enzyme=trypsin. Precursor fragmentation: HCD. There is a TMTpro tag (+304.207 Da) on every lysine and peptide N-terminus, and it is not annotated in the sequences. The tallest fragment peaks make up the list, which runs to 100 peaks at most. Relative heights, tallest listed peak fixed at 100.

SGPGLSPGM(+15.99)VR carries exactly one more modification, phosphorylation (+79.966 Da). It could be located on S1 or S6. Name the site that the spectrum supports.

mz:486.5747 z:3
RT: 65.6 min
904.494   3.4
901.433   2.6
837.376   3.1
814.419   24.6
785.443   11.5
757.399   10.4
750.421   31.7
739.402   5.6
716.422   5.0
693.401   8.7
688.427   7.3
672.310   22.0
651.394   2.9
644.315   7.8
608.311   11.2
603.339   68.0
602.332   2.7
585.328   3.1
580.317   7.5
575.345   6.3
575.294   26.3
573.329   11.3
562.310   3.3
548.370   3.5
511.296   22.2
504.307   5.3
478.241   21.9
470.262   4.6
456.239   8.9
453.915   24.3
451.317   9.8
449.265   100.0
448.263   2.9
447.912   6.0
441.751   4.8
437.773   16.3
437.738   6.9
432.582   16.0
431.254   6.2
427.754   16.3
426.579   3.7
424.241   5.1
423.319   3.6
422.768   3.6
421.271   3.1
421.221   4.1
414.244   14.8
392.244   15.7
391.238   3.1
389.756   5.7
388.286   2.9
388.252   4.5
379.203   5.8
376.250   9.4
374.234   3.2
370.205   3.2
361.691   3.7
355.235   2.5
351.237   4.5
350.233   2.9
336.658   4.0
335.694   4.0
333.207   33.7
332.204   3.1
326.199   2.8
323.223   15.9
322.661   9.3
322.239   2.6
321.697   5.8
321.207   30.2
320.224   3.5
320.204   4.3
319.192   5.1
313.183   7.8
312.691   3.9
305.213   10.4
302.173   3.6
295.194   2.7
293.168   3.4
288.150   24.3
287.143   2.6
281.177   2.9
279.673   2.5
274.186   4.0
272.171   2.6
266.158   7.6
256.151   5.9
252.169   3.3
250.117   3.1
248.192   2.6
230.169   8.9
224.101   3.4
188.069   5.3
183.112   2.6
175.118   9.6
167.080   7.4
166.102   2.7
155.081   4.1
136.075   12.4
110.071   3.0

Judged by b1+ at 392.244, b2+ at 449.265 and b4+ at 603.339, the fit is to S6 and not to S1. SGPGLS(+79.97)PGM(+15.99)VR, modified at S6.

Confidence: confident, 99%
What each peak is: 449.265 b2+ | 603.339 b4+ | 575.294 y5+ | 814.419 y8-H3PO4+ | 453.915 precursor-H3PO4+++ | 288.150 y5++ | 511.296 y5-CH4SO+ | 478.241 y4+ | 392.244 b1+ | 414.244 y4-CH4SO+ | 785.443 b6-H3PO4+ | 757.399 y7-H3PO4+ | 305.213 whole tag | 175.118 y1+ | 322.661 y6-H3PO4++ | 456.239 y9-H3PO4++ | 644.315 y6-H3PO4+ | 688.427 a5+ | 575.345 a4+ | 431.254 b2-H2O+ | 256.151 y5-CH4SO++ | 379.203 y7-H3PO4++ | 716.422 b5+ | 421.221 y3+ | 155.081 internal-GP | 274.186 y2+ | 421.271 a2+ | 585.328 b4-H2O+